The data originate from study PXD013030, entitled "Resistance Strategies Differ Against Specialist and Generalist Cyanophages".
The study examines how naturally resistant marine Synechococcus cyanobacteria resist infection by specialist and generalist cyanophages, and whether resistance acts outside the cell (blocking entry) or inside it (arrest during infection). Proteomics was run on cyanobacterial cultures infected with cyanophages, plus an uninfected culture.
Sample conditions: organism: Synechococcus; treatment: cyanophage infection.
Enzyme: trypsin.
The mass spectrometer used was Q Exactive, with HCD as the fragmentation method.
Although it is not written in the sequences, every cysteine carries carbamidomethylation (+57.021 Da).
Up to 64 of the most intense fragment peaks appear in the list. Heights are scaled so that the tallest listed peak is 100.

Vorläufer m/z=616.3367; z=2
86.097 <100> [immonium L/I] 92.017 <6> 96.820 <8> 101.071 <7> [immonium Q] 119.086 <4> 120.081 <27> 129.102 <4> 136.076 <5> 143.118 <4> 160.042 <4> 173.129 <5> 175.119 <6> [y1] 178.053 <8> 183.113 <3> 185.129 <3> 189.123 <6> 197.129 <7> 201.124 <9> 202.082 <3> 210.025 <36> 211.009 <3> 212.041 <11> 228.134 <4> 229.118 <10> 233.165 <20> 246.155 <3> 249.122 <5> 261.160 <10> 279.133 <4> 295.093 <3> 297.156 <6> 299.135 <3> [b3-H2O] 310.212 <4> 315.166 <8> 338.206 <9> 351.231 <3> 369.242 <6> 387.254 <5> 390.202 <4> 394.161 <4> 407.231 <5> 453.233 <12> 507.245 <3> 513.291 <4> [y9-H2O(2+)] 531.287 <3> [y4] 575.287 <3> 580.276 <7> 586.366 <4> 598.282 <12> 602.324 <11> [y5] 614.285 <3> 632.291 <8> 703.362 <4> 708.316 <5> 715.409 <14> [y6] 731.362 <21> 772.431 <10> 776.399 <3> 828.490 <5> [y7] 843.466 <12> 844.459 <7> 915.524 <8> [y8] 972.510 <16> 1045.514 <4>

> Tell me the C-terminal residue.
R, that is, arginine.

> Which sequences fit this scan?
STQSLLAQVER (very strong)

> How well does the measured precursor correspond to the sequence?
Error in ppm: +1.6 (calculated m/z 616.3357).

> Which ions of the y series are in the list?
y1, y4, y5, y6, y7 and y8.

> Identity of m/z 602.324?
m/z 602.324 is identified as y5, representing the last 5 residues (AQVER), charge 1+.

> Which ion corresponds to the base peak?
What appears at m/z 86.097 is immonium L/I, namely the immonium ion of leucine or isoleucine.